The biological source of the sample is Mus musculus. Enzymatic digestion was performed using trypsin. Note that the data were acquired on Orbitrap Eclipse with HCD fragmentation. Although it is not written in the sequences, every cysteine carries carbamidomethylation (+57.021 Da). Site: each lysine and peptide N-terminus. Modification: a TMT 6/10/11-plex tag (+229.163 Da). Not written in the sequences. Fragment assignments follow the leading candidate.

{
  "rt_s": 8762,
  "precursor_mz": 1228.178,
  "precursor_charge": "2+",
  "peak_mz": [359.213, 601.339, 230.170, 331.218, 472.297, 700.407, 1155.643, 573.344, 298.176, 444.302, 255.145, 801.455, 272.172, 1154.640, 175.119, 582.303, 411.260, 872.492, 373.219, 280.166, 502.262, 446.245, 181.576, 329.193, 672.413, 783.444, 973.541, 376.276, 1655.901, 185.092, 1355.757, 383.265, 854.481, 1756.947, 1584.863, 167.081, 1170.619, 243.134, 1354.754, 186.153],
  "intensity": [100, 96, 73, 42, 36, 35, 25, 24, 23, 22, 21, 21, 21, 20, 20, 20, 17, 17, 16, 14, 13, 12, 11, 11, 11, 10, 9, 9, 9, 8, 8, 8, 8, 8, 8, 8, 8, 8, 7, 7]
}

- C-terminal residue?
  R, arginine.

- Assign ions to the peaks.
  y1 = 175.12, y2 = 272.17, y3 = 373.22, y4 = 502.26, y10 = 1154.64, y12 = 1354.75, b1 = 359.21, b2 = 472.30, b3 = 601.34, b4 = 700.41, b5 = 801.46, b6 = 872.49, b7 = 973.54, y2-NH3 = 255.15, b5-H2O = 783.44, b6-H2O = 854.48, b9-H2O = 1170.62, a1 = 331.22, a2 = 444.30, a3 = 573.34, a4 = 672.41, int PS-H2O = 167.08, int PS = 185.09, int IE = 243.13, int SIP-H2O = 280.17, int SIP = 298.18, int IPSL = 411.26, cleaved tag = 230.17, y10 isotope = 1155.64, y12 isotope = 1355.76

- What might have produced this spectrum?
  - EIEVTATQSIPSLLLEETPR	almost certain